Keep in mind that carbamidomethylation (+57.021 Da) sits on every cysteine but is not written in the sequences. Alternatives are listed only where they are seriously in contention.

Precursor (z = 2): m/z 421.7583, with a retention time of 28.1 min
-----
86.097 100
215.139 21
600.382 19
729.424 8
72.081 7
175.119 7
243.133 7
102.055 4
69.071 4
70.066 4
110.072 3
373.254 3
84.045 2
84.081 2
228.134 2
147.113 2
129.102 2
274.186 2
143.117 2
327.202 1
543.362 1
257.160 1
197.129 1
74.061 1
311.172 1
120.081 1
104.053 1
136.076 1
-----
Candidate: IEGGIVVR (firm)
Molecular formula: C37H67N11O11 | Theoretical neutral mass: 841.5022 Da | Mass error: -0.1 ppm | Share of listed intensity explained: 88% | Cleavages seen: 6 of 7 | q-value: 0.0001 | Source protein: Phenylalanine--tRNA ligase beta subunit (pheT, Q8XE32) | Observed mass: 841.502 Da | Order not fixed by the main ion series: G4-I5
Matched peaks: imm(V) 72.081; imm(E-H2O) 84.045; imm(L/I) 86.097; imm(E) 102.055; y1 175.119; a2 215.139; internal-GGI 228.134; b2 243.133; y2-NH3 257.160; y2 274.186; internal-GGIV 327.202; y3 373.254; y5 543.362; y6 600.382; y7 729.424

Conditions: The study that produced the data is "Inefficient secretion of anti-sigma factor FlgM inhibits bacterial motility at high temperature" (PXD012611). This one is from Escherichia coli. Digestion was done with trypsin. Note that the instrument was Q Exactive.